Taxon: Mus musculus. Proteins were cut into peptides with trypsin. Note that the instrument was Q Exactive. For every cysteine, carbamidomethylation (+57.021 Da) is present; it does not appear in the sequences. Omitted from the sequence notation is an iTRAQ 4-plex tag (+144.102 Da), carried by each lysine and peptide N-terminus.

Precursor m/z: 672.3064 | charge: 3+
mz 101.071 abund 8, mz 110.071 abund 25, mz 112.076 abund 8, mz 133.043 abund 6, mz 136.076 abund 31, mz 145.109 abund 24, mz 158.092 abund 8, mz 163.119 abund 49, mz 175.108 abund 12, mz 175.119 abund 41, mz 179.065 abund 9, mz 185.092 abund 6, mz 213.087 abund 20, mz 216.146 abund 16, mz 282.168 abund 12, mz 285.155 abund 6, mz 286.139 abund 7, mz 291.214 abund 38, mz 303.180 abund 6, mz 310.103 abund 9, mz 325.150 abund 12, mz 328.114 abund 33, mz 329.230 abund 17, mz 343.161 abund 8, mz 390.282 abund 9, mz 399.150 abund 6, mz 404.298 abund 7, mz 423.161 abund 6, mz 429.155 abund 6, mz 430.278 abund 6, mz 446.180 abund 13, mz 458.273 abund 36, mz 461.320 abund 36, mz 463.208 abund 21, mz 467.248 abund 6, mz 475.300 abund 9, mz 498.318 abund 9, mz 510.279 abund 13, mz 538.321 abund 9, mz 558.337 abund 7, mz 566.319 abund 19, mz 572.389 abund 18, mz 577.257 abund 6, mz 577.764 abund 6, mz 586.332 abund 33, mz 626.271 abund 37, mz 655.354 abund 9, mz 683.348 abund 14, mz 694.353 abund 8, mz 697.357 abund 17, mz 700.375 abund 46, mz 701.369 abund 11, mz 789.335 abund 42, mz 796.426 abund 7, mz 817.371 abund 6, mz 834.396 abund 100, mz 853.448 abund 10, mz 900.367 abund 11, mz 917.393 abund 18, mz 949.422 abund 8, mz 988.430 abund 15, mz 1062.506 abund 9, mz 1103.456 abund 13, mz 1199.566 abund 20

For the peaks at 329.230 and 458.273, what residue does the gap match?
The step is 129.043; glutamate (E) has residue mass 129.043 and matches it.

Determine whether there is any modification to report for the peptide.
No, nothing to report.

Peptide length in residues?
A total of 15 residues.

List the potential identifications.
ALEQNPDDAQYYCQR, probability 99%

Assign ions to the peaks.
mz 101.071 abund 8 Imm-Q, mz 110.071 abund 25 n/a, mz 112.076 abund 8 n/a, mz 133.043 abund 6 Imm-C(cam), mz 136.076 abund 31 Imm-Y, mz 145.109 abund 24 intact tag, mz 158.092 abund 8 y1-NH3, mz 163.119 abund 49 n/a, mz 175.108 abund 12 n/a, mz 175.119 abund 41 y1, mz 179.065 abund 9 n/a, mz 185.092 abund 6 n/a, mz 213.087 abund 20 n/a, mz 216.146 abund 16 b1, mz 282.168 abund 12 n/a, mz 285.155 abund 6 n/a, mz 286.139 abund 7 n/a, mz 291.214 abund 38 n/a, mz 303.180 abund 6 y2, mz 310.103 abund 9 n/a, mz 325.150 abund 12 n/a, mz 328.114 abund 33 int(PDD), mz 329.230 abund 17 b2, mz 343.161 abund 8 n/a, mz 390.282 abund 9 n/a, mz 399.150 abund 6 int(PDDA), mz 404.298 abund 7 n/a, mz 423.161 abund 6 n/a, mz 429.155 abund 6 n/a, mz 430.278 abund 6 a3, mz 446.180 abund 13 y3-NH3, mz 458.273 abund 36 b3, mz 461.320 abund 36 n/a, mz 463.208 abund 21 y3, mz 467.248 abund 6 n/a, mz 475.300 abund 9 n/a, mz 498.318 abund 9 n/a, mz 510.279 abund 13 n/a, mz 538.321 abund 9 n/a, mz 558.337 abund 7 a4, mz 566.319 abund 19 n/a, mz 572.389 abund 18 n/a, mz 577.257 abund 6 n/a, mz 577.764 abund 6 n/a, mz 586.332 abund 33 b4, mz 626.271 abund 37 y4, mz 655.354 abund 9 n/a, mz 683.348 abund 14 b5-NH3, mz 694.353 abund 8 n/a, mz 697.357 abund 17 n/a, mz 700.375 abund 46 b5, mz 701.369 abund 11 n/a, mz 789.335 abund 42 y5, mz 796.426 abund 7 n/a, mz 817.371 abund 6 n/a, mz 834.396 abund 100 n/a, mz 853.448 abund 10 n/a, mz 900.367 abund 11 y6-NH3, mz 917.393 abund 18 y6, mz 949.422 abund 8 n/a, mz 988.430 abund 15 y7, mz 1062.506 abund 9 n/a, mz 1103.456 abund 13 y8, mz 1199.566 abund 20 n/a

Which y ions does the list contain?
y1, y2, y3, y4, y5, y6, y7 and y8.

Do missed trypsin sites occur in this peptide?
There are none.